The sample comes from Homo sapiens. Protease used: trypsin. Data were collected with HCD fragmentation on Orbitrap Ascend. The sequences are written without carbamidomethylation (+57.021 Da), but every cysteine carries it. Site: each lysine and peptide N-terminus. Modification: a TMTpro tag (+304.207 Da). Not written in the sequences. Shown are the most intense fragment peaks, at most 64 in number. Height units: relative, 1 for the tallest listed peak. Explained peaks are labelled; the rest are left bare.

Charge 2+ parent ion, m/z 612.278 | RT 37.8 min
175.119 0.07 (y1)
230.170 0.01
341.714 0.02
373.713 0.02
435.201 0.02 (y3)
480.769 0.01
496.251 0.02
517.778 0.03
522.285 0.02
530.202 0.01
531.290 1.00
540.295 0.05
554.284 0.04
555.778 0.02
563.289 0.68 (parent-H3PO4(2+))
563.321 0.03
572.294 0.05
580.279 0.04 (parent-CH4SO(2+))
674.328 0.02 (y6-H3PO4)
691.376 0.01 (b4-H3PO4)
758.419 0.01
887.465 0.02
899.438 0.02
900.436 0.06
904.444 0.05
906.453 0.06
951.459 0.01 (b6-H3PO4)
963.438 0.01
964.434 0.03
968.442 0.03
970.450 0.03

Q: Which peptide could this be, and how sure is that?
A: M(+15.99)GLS(+79.97)MER (firm)

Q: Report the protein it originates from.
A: Heterogeneous nuclear ribonucleoprotein M (HNRNPM, P52272), residues 525 to 531.

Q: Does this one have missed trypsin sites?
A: None present.